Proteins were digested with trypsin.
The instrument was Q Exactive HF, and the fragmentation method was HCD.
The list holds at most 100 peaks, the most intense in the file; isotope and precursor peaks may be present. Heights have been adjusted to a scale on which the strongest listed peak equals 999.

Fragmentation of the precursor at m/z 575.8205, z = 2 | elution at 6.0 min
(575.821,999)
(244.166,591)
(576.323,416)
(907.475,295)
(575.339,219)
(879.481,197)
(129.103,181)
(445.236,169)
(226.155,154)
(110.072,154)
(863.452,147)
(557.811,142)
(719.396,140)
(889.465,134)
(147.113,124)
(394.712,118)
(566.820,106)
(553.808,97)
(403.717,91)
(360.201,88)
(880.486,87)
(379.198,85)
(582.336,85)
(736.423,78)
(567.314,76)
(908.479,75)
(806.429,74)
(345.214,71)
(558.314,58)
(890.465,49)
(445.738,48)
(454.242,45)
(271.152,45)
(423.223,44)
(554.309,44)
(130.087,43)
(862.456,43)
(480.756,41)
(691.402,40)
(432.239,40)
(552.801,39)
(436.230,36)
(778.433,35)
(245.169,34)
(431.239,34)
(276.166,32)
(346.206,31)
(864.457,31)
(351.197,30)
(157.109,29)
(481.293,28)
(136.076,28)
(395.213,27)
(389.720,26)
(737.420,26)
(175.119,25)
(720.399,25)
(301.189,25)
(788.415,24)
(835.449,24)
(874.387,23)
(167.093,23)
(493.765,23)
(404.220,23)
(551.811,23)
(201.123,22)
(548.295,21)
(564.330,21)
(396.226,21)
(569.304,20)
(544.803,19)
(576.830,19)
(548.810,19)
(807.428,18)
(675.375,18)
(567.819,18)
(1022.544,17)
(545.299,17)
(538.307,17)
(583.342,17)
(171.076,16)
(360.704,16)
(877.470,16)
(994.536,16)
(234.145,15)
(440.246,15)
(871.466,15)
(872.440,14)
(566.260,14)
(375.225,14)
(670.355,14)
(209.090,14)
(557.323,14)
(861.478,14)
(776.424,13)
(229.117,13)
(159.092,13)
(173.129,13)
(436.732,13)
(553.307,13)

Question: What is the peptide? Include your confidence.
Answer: RNPLTHSTPK
Match confidence: very high, 99%

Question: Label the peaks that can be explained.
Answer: immonium H (110.072); y1-H2O (129.103); y1-NH3 (130.087); y1 (147.113); y2-H2O (226.155); y2 (244.166); y2 M+1 (245.169); b2 (271.152); y3 (345.214); b6-H2O^2 (351.197); b6^2 (360.201); b6^2 M+1 (360.704); b7-H2O^2 (394.712); b7-H2O^2 M+1 (395.213); b7^2 (403.717); b7^2 M+1 (404.220); b8-H2O^2 (445.236); b8-H2O^2 M+1 (445.738); b8^2 (454.242); b4 (481.293); b9-H2O^2 (493.765); b5-H2O (564.330); precursor-H2O^2 (566.820); y5 (569.304); precursor^2 (575.821); precursor^2 M+1 (576.323); precursor^2 M+2 (576.830); b5 (582.336); b5 M+1 (583.342); y6 (670.355); a6 (691.402); b6 (719.396); b6 M+1 (720.399); a7 (778.433); b7-H2O (788.415); b7 (806.429); b7 M+1 (807.428); a8 (879.481); a8 M+1 (880.486); b8-H2O (889.465); b8-H2O M+1 (890.465); b8 (907.475); b8 M+1 (908.479); y9 (994.536)

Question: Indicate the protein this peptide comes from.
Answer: Large ribosomal subunit protein eL8A (RPL8A, P17076), residues 23 to 32.